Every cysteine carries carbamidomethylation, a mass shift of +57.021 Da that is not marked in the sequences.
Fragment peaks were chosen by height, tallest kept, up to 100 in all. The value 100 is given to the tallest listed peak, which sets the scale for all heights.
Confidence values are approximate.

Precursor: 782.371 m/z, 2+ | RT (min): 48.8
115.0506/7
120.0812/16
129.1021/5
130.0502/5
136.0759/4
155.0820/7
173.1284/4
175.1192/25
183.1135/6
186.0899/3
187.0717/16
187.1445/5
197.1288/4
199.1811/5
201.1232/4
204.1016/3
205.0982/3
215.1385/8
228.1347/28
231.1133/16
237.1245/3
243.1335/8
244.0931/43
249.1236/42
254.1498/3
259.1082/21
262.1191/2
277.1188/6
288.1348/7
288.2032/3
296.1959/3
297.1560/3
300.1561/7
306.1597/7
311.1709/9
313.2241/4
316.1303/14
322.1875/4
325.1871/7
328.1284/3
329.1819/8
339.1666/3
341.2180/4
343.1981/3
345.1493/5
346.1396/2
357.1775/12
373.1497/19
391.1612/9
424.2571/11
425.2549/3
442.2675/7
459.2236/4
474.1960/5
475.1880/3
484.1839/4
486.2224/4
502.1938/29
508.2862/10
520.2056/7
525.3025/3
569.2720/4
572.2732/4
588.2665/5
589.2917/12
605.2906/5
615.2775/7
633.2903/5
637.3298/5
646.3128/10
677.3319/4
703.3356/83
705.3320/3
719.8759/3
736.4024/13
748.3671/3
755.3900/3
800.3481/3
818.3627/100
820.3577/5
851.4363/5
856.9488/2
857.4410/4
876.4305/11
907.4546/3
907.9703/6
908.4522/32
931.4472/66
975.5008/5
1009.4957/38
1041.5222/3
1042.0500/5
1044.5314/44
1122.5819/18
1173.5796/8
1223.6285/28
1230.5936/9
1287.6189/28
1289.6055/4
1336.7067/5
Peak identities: y1 +R at 175.1192, y2 +M at 306.1597, y4 +PW at 589.2917, y5 +G at 646.3128, y6 +G at 703.3356, y7 +D at 818.3627, y8 +I at 931.4472, y9 +L at 1044.5314, y10 +E at 1173.5796, y11 +G at 1230.5936, y12 +G at 1287.6189, b2 +EF at 277.1188, b4 +GG at 391.1612, b5 +E at 520.2056, b6 +L at 633.2903, y7-H2O at 800.3481, b2-H2O at 259.1082, b3-H2O at 316.1303, b4-H2O at 373.1497, b5-H2O at 502.1938, b6-H2O at 615.2775, a2 at 249.1236, a6 at 605.2906, int GG at 115.0506, int GP at 155.0820, int GE at 187.0717, int FG at 205.0982, int EL-CO at 215.1385, int EL at 243.1335, int GGE at 244.0931, int FGG at 262.1191, int GEL at 300.1561, int GGEL at 357.1775, imm. F at 120.0812
Rank 1: EFGGELIDGGPWMR
Confidence: 99%
Molecular formula: C70H102N18O21S
Calculated mass: 1562.7188 Da
Intensity explained: 61%

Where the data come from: Sample origin: Burkholderia sp. H5.7(2011). Sample details: strain: SRS-46; genome: SAMN08567954; material: cells; treatment: untreated (no uranium); dose: 0 µM uranium; time: 1 day; medium: 4 M medium with 0.04% yeast extract. Digestion enzyme: trypsin. Analysis was carried out on Q Exactive.